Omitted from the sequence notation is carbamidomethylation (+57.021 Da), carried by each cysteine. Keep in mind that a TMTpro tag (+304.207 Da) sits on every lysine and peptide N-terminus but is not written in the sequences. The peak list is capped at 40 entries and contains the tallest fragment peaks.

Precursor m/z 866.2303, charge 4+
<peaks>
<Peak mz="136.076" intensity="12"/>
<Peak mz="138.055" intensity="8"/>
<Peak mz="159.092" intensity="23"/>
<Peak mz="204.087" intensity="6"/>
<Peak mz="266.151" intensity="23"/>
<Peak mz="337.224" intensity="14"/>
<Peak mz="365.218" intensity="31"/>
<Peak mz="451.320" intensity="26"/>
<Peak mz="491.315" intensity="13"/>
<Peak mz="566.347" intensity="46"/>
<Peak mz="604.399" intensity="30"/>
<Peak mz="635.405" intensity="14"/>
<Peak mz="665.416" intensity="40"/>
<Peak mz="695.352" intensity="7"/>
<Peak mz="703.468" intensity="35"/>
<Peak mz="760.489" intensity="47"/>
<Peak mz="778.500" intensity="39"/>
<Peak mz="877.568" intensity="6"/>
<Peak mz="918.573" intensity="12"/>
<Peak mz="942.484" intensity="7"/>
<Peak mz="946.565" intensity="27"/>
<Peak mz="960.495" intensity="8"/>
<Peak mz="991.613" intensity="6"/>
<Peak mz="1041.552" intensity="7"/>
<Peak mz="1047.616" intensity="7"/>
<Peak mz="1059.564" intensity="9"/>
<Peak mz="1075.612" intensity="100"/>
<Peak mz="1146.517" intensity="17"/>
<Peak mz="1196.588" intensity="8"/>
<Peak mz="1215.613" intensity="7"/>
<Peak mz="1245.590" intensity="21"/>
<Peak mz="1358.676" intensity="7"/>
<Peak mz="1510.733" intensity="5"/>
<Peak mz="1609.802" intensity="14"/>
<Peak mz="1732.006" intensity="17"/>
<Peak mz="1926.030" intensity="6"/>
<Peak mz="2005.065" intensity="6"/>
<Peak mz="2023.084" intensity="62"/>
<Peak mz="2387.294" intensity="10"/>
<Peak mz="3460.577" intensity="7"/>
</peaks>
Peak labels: 451.320: y1, 566.347: y2, 665.416: y3, 778.500: y4, 877.568: y5, 991.613: y6, 1926.030: y15, 2023.084: y16, 2387.294: y20, 491.315: b2, 604.399: b3, 703.468: b4, 760.489: b5, 946.565: b6, 1075.612: b7, 2005.065: y16-18, 918.573: a6, 1047.616: a7, 266.151: PPA internal, 365.218: PPAV internal, 136.076: Y immonium, 159.092: W immonium
Candidate: SVIVGWEPPAVPPGWGTVSSYNVLVDK
Assignment confidence: 99%
Next best: none in contention
Chemical formula: C150[13C]14H251N33[15N]4O44
Cleavages seen: 14 of 26
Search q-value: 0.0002

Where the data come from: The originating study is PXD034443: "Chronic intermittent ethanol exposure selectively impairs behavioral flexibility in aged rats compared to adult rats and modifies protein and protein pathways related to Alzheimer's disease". The sample under study is from Rattus norvegicus. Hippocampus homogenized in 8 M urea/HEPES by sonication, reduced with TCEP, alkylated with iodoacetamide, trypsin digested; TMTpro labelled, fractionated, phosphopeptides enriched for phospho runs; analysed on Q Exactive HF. Recorded for this sample: material: hippocampus; time: young adult (8 weeks old at start); tmt mix: ethanol gavage and water gavage rats; fraction: 12. Digestion: trypsin. The mass spectrometer was Q Exactive HF.